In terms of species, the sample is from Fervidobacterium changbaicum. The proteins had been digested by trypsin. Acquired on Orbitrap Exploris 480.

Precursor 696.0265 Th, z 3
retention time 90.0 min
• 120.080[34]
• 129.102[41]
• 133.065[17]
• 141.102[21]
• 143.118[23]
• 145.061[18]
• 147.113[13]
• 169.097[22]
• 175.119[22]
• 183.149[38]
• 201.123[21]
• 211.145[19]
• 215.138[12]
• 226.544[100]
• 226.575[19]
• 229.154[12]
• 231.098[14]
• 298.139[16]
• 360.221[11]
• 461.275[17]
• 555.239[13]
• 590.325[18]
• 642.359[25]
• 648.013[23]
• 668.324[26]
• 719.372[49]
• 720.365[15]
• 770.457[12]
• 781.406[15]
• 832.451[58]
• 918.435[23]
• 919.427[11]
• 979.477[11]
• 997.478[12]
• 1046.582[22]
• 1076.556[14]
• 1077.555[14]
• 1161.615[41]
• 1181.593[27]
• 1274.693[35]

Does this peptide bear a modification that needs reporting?
Negative.

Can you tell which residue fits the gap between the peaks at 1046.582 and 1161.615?
With a residue mass of 115.027, aspartate (D) matches the gap of 115.033.

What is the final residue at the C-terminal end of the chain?
R (arginine).

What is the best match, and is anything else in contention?
GSPAEEQIIDTLIEEGTKR (99%)

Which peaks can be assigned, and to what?
175.119 is y1 | 590.325 is y5 | 719.372 is y6 | 832.451 is y7 | 1046.582 is y9 | 1161.615 is y10 | 1274.693 is y11 | 648.013 is y17+++ | 145.061 is b2 | 298.139 is int PAE | 555.239 is int PAEEQ | 668.324 is int PAEEQI